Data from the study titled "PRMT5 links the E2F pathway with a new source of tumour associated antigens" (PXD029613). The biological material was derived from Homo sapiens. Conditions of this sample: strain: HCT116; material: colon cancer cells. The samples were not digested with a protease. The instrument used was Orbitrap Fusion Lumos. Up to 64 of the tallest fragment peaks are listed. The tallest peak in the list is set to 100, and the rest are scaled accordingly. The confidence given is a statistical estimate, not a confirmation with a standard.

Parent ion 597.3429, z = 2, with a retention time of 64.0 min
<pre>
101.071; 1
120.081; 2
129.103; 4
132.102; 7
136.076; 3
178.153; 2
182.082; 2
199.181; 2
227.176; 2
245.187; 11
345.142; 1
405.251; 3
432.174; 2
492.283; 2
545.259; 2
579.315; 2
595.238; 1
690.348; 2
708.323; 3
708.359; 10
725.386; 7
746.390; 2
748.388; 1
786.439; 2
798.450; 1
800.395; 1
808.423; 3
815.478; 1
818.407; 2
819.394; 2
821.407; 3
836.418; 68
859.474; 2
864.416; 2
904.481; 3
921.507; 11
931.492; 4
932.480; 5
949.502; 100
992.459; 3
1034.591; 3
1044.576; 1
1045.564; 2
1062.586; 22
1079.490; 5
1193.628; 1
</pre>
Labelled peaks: 101.071 = immonium Q, 132.102 = y1, 136.076 = immonium Y, 227.176 = y2-H2O, 245.187 = y2, 345.142 = internal SEQ, 405.251 = b3, 432.174 = internal SSEQ, 492.283 = b4, 579.315 = b5, 690.348 = b6-H2O, 708.359 = b6, 808.423 = a7, 818.407 = b7-H2O, 819.394 = b7-NH3, 836.418 = b7, 921.507 = a8, 931.492 = b8-H2O, 932.480 = b8-NH3, 949.502 = b8, 1034.591 = a9, 1044.576 = b9-H2O, 1045.564 = b9-NH3, 1062.586 = b9
Ranking:
* KLYSSEQLLI [confident]
Modified residues: none | Elemental formula: C55H92N12O17 | Bonds covered: 7 of 9 | From protein: DNA damage-inducible transcript 4 protein (DDIT4, Q9NX09) | Protein positions: 220-229 | Organism: Homo sapiens | Residues the ladder does not order: K1-Y3